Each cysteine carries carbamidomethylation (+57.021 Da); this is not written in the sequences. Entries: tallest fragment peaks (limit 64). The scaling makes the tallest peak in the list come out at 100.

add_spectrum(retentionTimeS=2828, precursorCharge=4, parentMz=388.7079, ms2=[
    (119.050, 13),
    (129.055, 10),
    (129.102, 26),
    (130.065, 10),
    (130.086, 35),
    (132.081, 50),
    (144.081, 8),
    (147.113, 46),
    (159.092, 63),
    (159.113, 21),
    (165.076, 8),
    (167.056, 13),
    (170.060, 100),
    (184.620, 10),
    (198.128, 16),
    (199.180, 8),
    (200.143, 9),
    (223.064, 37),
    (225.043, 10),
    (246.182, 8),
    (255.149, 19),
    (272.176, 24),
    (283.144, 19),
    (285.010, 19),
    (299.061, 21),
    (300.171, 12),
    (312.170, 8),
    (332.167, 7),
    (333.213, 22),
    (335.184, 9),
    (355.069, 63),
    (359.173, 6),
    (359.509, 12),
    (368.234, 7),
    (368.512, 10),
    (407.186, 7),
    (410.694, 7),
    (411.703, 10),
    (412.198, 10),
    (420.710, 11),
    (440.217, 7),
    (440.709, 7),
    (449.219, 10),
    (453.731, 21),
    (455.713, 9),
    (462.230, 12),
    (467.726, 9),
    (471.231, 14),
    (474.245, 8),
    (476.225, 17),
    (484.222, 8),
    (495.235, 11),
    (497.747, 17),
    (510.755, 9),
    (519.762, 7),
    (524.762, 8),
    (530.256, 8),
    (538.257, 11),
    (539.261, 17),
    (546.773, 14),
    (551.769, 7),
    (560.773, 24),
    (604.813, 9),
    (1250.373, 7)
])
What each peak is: 147.113 y1 +K, 246.182 y2 +V, 333.213 y3 +S, 420.710 y8^2+, 471.231 y9^2+ +T, 519.762 y10^2+ +P, 300.171 b2 +WI, 129.102 y1-18, 130.086 y1-17, 411.703 y8-18^2+, 412.198 y8-17^2+, 462.230 y9-18^2+, 510.755 y10-18^2+, 272.176 a2, 159.092 imm. W
Interpretation: WILTPTALGEVSVK with a calcium ion in place of two protons (+37.947 Da); the site is not settled (90%)

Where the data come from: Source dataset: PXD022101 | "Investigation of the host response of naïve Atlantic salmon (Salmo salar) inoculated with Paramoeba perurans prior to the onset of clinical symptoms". The sample was taken from Salmo salar. The sample: material: blood serum. Proteins were proteolysed with trypsin. How were the spectra acquired? On Q Exactive, using HCD.